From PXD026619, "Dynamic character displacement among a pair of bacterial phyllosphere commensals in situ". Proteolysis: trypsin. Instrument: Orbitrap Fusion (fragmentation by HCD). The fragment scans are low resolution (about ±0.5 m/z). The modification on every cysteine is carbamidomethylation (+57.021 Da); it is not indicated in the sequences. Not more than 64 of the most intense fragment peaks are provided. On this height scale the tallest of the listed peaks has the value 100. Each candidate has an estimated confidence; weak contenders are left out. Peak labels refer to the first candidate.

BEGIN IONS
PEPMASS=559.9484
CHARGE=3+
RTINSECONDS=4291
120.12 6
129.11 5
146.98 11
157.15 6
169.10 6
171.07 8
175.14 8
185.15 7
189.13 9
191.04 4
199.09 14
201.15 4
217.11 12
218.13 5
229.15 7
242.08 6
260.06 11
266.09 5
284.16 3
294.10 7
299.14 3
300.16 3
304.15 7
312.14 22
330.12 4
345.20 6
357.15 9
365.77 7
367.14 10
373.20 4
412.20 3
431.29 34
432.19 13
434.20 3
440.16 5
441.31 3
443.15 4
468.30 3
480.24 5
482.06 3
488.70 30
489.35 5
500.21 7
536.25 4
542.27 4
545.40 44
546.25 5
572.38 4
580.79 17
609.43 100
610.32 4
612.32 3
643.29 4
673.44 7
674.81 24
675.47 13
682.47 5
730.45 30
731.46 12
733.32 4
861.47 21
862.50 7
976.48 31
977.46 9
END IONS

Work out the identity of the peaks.
y(1)	175.14
y(2)	304.15
y(4)	545.40
y(5)	673.44
y(6)	730.45
y(6)^2	365.77
y(7)	861.47
y(7)^2	431.29
y(8)	976.48
y(8)^2	488.70
y(10)^2	580.79
y(11)^2	609.43
y(12)^2	674.81
b(2)	217.11
b(3)	330.12
y(1)-H2O	157.15
b(2)-H2O	199.09
b(3)-H2O	312.14
b(5)-H2O	500.21
a(2)	189.13
y(4) M+1	546.25
y(7) M+1	862.50
y(8) M+1	977.46

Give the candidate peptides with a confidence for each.
ESLMGAIDMGQLKER
Match confidence: 99%

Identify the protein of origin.
Fumarate hydratase class I (HKX05_15460, A0A7Y7QWC5, Sphingomonas sanguinis), residues 207 to 221 (other genes whose proteins hold it: 4).

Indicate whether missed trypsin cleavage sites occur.
Missed cleavage count: 1; located after K13.

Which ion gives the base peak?
mz=609.43; ion=y(11)^2; description=the last 11 residues (GAIDMGQLKER), charge 2+